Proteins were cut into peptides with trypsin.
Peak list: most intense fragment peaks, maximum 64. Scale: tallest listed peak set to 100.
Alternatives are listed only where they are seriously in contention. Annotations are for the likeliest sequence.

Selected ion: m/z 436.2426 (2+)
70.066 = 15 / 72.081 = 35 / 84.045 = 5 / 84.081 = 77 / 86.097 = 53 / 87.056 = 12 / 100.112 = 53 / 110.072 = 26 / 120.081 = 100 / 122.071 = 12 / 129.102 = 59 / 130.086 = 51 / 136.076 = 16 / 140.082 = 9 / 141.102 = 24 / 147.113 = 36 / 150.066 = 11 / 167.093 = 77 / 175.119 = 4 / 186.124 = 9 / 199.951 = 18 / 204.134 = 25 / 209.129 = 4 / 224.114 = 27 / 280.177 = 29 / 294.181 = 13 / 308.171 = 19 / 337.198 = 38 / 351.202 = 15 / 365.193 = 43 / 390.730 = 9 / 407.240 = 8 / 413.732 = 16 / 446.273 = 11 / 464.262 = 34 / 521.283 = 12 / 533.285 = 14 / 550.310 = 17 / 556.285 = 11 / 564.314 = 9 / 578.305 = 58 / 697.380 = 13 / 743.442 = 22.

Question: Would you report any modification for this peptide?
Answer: No, nothing to report.

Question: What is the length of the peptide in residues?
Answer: The peptide has 8 residues.

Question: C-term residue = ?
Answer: K = lysine.

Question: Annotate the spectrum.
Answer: y1 (147.113); y2 (294.181); y3 (351.202); b4 (407.240); b5 (521.283); b6 (578.305); y1-H2O (129.102); y1-NH3 (130.086); a2 (167.093); a6 (550.310); Imm-V (72.081); Imm-K-NH3 (84.081); Imm-L/I (86.097); Imm-N (87.056); Imm-H (110.072); Imm-F (120.081)

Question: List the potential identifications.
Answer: HGVLNGFK
Estimated confidence: 0.90
Close rivals: HGLVNGFK 0.05
Two adjacent residues could be the other way round.

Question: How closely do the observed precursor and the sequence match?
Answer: Expected m/z 436.2429; deviation -0.6 ppm.

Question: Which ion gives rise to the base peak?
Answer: m/z 120.081 is Imm-F: the immonium ion of phenylalanine.